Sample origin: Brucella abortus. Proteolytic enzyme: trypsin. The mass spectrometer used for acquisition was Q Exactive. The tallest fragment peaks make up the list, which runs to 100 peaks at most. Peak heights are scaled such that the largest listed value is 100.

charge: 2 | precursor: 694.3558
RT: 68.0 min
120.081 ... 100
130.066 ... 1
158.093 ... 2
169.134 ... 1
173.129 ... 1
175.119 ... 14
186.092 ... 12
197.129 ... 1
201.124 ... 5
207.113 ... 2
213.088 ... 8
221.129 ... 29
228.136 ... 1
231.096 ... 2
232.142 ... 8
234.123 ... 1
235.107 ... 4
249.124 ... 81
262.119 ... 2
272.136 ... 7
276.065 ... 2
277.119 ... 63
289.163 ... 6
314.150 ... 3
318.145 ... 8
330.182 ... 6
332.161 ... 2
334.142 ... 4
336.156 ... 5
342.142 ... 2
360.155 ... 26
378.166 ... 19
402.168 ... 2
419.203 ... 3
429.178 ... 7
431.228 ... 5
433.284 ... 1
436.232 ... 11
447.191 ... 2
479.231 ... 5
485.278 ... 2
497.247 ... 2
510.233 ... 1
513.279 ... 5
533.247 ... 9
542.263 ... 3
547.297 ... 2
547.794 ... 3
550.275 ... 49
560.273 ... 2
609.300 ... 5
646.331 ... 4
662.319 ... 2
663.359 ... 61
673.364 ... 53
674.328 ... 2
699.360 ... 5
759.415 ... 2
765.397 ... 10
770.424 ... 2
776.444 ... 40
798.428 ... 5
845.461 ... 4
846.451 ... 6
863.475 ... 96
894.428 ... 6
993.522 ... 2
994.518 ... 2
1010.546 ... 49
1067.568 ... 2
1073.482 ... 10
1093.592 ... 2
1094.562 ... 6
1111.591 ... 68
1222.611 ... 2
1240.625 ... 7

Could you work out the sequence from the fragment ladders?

Since the precursor at m/z 694.3558 has charge 2+, its neutral mass is 1386.697 Da.

y series from the C-terminal end, starting value H2O + H+ (19.018):
y1 175.119: +156.101 = R
y2 289.163: +114.044 = N
y3 436.232: +147.069 = F
y4 550.275: +114.043 = N
y5 663.359: +113.084 = L/I
y6 776.444: +113.085 = L/I
y7 863.475: +87.031 = S
y8 1010.546: +147.071 = F
y9 1111.591: +101.045 = T
y10 1240.625: +129.034 = E
Remaining mass between the last y ion and MH+: 147.08 = F

b ladder as read from the N-terminus, with a proton (1.007) as the base:
b2 277.119: +276.112 = a gap consistent with E + F
b3 378.166: +101.047 = T

Peptide matched to the spectrum: FETFSLINFNR, computed mass 1386.693 Da. These steps cannot tell L from I.

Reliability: secure
Peak identities: 175.119 y1 +R, 289.163 y2 +N, 436.232 y3 +F, 550.275 y4 +N, 663.359 y5 +I, 776.444 y6 +L, 863.475 y7 +S, 1010.546 y8 +F, 1111.591 y9 +T, 1240.625 y10 +E, 277.119 b2 +FE, 378.166 b3 +T, 158.093 y1-NH3, 272.136 y2-NH3, 419.203 y3-NH3, 533.247 y4-NH3, 646.331 y5-NH3, 759.415 y6-NH3, 845.461 y7-H2O, 846.451 y7-NH3, 993.522 y8-NH3, 1093.592 y9-H2O, 1094.562 y9-NH3, 547.297 y9-H2O 2+, 360.155 b3-H2O, 249.124 a2, 173.129 int SL-CO, 201.124 int SL, 207.113 int FS-CO, 213.088 int ET-H2O, 228.136 int IN, 231.096 int ET, 234.123 int NF-CO, 235.107 int FS, 262.119 int NF, 318.145 int TFS-H2O, 336.156 int TFS, 120.081 imm. F, 547.794 y9-H2O 2+ isotope, 994.518 y8-NH3 isotope